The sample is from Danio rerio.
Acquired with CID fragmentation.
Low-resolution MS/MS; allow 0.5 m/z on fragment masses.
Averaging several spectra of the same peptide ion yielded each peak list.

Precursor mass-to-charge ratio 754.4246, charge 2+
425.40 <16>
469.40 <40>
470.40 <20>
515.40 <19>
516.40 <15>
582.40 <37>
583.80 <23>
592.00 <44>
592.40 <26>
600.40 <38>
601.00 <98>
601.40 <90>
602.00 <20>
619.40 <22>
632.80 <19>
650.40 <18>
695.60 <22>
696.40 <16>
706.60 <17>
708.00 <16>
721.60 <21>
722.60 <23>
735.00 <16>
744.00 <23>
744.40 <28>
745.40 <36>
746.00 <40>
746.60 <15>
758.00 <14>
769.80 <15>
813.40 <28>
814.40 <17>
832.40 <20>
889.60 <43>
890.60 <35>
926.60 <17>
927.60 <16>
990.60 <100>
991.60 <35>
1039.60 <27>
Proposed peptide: Q(pyro)PVPLTGHLLFFR (high)
Elemental formula: C74H110N18O16
Bonds covered: 8 of 12
Matched peaks: y3 469.40 | y4 582.40 | y10++ 601.00 | b6 619.40 | y11++ 650.40 | y5 695.60 | precursor-H2O++ 745.40 | b8 813.40 | b8 isotope 814.40 | y6 832.40 | y7 889.60 | b9 926.60 | y8 990.60 | y8 isotope 991.60 | b10 1039.60